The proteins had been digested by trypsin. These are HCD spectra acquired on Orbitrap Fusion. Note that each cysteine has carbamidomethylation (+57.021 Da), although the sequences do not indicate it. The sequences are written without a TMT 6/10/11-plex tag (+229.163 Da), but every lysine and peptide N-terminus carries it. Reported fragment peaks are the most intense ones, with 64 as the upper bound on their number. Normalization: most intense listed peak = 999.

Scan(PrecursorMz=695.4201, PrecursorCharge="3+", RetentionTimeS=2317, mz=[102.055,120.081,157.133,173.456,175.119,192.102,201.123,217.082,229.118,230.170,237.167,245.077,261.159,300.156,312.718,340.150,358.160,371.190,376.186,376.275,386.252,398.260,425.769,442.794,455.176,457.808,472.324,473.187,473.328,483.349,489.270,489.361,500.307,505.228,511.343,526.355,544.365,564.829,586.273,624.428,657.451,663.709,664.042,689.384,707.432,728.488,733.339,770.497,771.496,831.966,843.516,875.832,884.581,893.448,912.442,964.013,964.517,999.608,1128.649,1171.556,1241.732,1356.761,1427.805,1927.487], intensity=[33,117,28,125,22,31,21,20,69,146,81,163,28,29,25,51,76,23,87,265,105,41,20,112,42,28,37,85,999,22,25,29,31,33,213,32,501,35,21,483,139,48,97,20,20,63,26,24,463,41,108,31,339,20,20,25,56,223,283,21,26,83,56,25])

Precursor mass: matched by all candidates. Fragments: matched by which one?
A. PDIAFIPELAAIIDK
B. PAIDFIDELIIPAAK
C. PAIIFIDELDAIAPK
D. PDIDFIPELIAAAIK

Pick C, PAIIFIDELDAIAPK.

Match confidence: confident
Peak annotations: y2 at 473.328, y3 at 544.365, b4 at 624.428, b5 at 771.496, b6 at 884.581, b8 at 1128.649, y1 at 376.275, b7 at 999.608, b3 at 511.343, internal DE at 245.077, cleaved tag at 230.170, y4 at 657.451, imm(F) at 120.081, y6 at 843.516, internal FID at 376.186, internal DELD at 473.187, b10 at 1356.761, y2++ at 237.167, internal IDE at 358.160, internal ID at 229.118, y5 at 728.488, b11 at 1427.805, internal IDE-H2O at 340.150, b2 at 398.260, imm(E) at 102.055, internal FIDE at 505.228, y3-H2O at 526.355, internal LDA at 300.156, internal IF at 261.159, b9 at 1241.732, internal IFID at 489.270, internal DAIA at 371.190, a3 at 483.349, internal ID-CO at 201.123, internal DE-CO at 217.082